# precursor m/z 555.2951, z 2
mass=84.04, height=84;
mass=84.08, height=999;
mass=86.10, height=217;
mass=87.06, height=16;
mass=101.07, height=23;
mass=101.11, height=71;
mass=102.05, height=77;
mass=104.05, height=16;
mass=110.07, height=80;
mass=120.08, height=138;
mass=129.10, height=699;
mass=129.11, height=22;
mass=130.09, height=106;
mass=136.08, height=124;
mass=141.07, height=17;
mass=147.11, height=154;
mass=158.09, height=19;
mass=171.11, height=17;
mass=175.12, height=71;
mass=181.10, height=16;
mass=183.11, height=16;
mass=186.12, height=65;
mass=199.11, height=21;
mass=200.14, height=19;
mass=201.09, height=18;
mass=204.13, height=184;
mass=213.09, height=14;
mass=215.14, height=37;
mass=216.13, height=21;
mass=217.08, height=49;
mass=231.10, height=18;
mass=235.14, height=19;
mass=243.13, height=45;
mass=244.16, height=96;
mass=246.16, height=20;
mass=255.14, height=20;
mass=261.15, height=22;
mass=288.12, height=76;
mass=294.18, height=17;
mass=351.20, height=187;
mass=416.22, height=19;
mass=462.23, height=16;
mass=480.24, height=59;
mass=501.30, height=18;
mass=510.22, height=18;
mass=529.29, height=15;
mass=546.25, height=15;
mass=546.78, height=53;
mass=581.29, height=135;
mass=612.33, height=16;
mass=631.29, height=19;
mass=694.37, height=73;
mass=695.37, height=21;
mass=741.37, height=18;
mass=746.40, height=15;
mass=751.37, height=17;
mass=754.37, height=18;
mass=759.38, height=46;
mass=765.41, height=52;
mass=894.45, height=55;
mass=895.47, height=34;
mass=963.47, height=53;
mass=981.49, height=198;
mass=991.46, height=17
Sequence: KSEAITEFGK
How sure: very strong, 99%
Mods: none | Error: -0.7 ppm | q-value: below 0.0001 | From protein: PARP (MEDL_31155, A0A8S3S6V7) | Location: 2123-2132 | Species: Mytilus edulis | Order taken from the database: none
Annotated peaks:
mass=84.04, height=84 <E-H2O immonium>;
mass=84.08, height=999 <K-NH3 immonium>;
mass=86.10, height=217 <L/I immonium>;
mass=87.06, height=16 <?>;
mass=101.07, height=23 <?>;
mass=101.11, height=71 <a1>;
mass=102.05, height=77 <E immonium>;
mass=104.05, height=16 <?>;
mass=110.07, height=80 <?>;
mass=120.08, height=138 <F immonium>;
mass=129.10, height=699 <y1-H2O>;
mass=129.11, height=22 <?>;
mass=130.09, height=106 <y1-NH3>;
mass=136.08, height=124 <?>;
mass=141.07, height=17 <?>;
mass=147.11, height=154 <y1>;
mass=158.09, height=19 <?>;
mass=171.11, height=17 <?>;
mass=175.12, height=71 <?>;
mass=181.10, height=16 <?>;
mass=183.11, height=16 <?>;
mass=186.12, height=65 <y2-H2O>;
mass=199.11, height=21 <b2-NH3>;
mass=200.14, height=19 <?>;
mass=201.09, height=18 <?>;
mass=204.13, height=184 <y2>;
mass=213.09, height=14 <?>;
mass=215.14, height=37 <?>;
mass=216.13, height=21 <b2>;
mass=217.08, height=49 <?>;
mass=231.10, height=18 <?>;
mass=235.14, height=19 <?>;
mass=243.13, height=45 <?>;
mass=244.16, height=96 <?>;
mass=246.16, height=20 <?>;
mass=255.14, height=20 <?>;
mass=261.15, height=22 <?>;
mass=288.12, height=76 <int(SEA)>;
mass=294.18, height=17 <?>;
mass=351.20, height=187 <y3>;
mass=416.22, height=19 <b4>;
mass=462.23, height=16 <y4-H2O>;
mass=480.24, height=59 <y4>;
mass=501.30, height=18 <a5>;
mass=510.22, height=18 <?>;
mass=529.29, height=15 <b5>;
mass=546.25, height=15 <?>;
mass=546.78, height=53 <precursor-NH3++>;
mass=581.29, height=135 <y5>;
mass=612.33, height=16 <b6-H2O>;
mass=631.29, height=19 <?>;
mass=694.37, height=73 <y6>;
mass=695.37, height=21 <?>;
mass=741.37, height=18 <b7-H2O>;
mass=746.40, height=15 <?>;
mass=751.37, height=17 <?>;
mass=754.37, height=18 <?>;
mass=759.38, height=46 <b7>;
mass=765.41, height=52 <y7>;
mass=894.45, height=55 <y8>;
mass=895.47, height=34 <?>;
mass=963.47, height=53 <b9>;
mass=981.49, height=198 <y9>;
mass=991.46, height=17 <?>

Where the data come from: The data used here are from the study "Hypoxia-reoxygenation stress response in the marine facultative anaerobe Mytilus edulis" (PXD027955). The sample was obtained from Mytilus edulis. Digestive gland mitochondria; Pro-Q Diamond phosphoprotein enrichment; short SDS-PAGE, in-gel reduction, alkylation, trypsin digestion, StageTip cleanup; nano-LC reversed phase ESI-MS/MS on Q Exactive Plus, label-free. Conditions of this sample: material: digestive gland mitochondria; extract: phosphoprotein enrichment; treatment: normoxic control. Proteins were digested with trypsin.